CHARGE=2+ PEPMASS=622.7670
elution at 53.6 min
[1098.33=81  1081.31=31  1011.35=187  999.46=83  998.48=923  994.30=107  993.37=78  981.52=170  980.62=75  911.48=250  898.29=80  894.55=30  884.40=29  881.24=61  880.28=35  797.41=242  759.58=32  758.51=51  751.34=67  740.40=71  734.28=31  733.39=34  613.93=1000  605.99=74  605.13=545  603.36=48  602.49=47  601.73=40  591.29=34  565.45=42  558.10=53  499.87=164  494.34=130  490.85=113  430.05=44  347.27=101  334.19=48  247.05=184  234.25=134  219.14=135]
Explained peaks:
234.25	y2 +SK
347.27	y3 +L
494.34	y4 +F
740.40	y6 +DM
797.41	y7 +G
911.48	y8 +N
998.48	y9 +S
499.87	y9++
565.45	y10++ +M
247.05	b2 +DM
334.19	b3 +S
751.34	b7
898.29	b8 +F
1011.35	b9 +L
1098.33	b10 +S
894.55	y8-NH3
980.62	y9-H2O
981.52	y9-NH3
490.85	y9-H2O++
430.05	b4-H2O
733.39	b7-H2O
880.28	b8-H2O
881.24	b8-NH3
993.37	b9-H2O
994.30	b9-NH3
219.14	a2
613.93	p-H2O++
999.46	y9 iso1
Interpretation: DMSNGDMFLSK
Confidence in the match: 0.99
PTMs: none
Molecular formula: C51H81N13O19S2
Monoisotopic mass: 1243.5213 Da
Error: -1.5 ppm
Backbone bonds with an ion: 9 of 10
Species: Bacteroides thetaiotaomicron
Precursor neutral mass: 1243.519 Da
Order not shown by the fragments: D6-M7

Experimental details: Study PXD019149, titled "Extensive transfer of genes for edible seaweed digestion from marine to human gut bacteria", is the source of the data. The sample comes from Bacteroides thetaiotaomicron. Sample conditions: strain: 3731. enzyme=trypsin. Mass spectrometer LTQ Orbitrap Classic, fragmentation CID. MS2 resolution: low (0.5 m/z tolerance).